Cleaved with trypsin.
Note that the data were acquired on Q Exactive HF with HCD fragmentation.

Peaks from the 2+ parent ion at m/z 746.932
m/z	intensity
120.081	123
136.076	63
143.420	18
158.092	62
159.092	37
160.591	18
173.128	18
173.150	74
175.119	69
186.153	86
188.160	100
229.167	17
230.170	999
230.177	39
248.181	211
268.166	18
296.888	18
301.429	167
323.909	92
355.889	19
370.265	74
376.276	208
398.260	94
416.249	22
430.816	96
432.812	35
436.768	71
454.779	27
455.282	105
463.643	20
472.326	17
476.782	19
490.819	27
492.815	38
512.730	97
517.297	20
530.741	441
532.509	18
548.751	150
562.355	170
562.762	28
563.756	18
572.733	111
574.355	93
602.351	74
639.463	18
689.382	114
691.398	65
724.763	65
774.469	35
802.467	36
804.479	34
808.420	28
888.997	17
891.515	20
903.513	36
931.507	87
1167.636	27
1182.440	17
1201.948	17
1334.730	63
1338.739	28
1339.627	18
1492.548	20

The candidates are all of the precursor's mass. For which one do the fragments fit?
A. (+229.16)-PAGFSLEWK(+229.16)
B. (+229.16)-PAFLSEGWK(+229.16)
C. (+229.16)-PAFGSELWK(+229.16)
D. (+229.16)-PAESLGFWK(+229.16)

A, peptide (+229.16)-PAGFSLEWK(+229.16).

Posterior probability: 0.99
Interpreted peaks: intact tag (230.170), y1 (376.276), y2 (562.355), Imm-F (120.081), b5 (689.382), b3 (455.282), b2 (398.260), a4 (574.355), b7 (931.507), a2 (370.265), b4 (602.351), y3 (691.398), Imm-W (159.092), a7 (903.513), b6 (802.467), a6 (774.469), y4 (804.479), y5 (891.515)